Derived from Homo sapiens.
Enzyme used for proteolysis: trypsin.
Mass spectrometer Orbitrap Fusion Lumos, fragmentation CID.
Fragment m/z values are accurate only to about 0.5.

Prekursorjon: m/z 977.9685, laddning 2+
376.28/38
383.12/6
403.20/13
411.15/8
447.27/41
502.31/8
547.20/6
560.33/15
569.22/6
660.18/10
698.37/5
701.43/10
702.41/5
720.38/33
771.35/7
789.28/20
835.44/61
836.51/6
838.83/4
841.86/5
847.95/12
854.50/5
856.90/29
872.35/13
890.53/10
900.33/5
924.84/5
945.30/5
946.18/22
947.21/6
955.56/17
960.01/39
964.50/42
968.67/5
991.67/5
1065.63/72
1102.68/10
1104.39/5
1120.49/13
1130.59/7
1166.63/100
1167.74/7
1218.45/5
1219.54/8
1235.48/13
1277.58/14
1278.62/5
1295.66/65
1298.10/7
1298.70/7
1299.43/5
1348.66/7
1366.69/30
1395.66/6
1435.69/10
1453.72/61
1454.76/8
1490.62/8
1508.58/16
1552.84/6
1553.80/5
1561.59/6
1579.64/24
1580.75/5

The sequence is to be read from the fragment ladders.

The precursor, m/z 977.9685 with charge state 2+, has neutral mass 1953.922 Da.

y ladder as read from the C-terminus, with water plus a proton (19.018) as the base:
y1 376.28: +357.26 = K(+229.16)
y2 447.27: +70.99 = A
y3 560.33: +113.06 = L/I
y4 720.38: +160.05 = C(+57.02)
y5 835.44: +115.06 = D
y6 964.50: +129.06 = E
y7 1065.63: +101.13 = T
y8 1166.63: +101.00 = T
y9 1295.66: +129.03 = E
y10 1366.69: +71.03 = A
y11 1453.72: +87.03 = S
y12 1552.84: +99.12 = V
From the final y ion to the full peptide (MH+): 402.09 = an open gap

For the b series, read from the N-terminus and start from a proton (1.007):
b 403.20: +402.19 = an open gap
b 502.31: +99.11 = V
b 660.18: +157.87 = a gap, perhaps A + S, or G + T
b 789.28: +129.10 = E
b 890.53: +101.25 = T
b 1120.49: +229.96 = a gap, perhaps D + D, or E + T, or M + V
b 1235.48: +114.99 = D
b 1395.66: +160.18 = C(+57.02)
b 1508.58: +112.92 = L/I
b 1579.64: +71.06 = A
What is left from the last b ion to MH+ less water: 357.28 = K(+229.16)

Putting the steps together: <402.19>VSAETTEDC[Carbamidomethyl]LAK[TMT6plex]. This is not a full sequence. Read L as L or I.

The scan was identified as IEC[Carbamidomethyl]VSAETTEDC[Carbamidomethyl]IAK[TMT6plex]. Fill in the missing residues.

402.19 = IEC[Carbamidomethyl] (calculated 402.157)
Its calculated mass is 1953.923 Da, and the precursor gives 1953.922.

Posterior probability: 99%
Peak annotations: 376.28 y(1); 447.27 y(2); 560.33 y(3); 720.38 y(4); 835.44 y(5); 964.50 y(6); 1065.63 y(7); 1166.63 y(8); 1295.66 y(9); 1366.69 y(10); 1453.72 y(11); 1552.84 y(12); 856.90 y(13)(2+); 403.20 b(3); 502.31 b(4); 660.18 b(6); 789.28 b(7); 890.53 b(8); 1120.49 b(10); 1235.48 b(11); 1395.66 b(12); 1508.58 b(13); 1579.64 b(14); 1277.58 y(9)-H2O; 1348.66 y(10)-H2O; 1435.69 y(11)-H2O; 847.95 y(13)-H2O(2+); 771.35 b(7)-H2O; 872.35 b(8)-H2O; 1218.45 b(11)-NH3; 1490.62 b(13)-H2O; 1561.59 b(14)-H2O; 836.51 y(5) M+1; 1167.74 y(8) M+1; 1454.76 y(11) M+1; 1553.80 y(12) M+1; 1580.75 b(14) M+1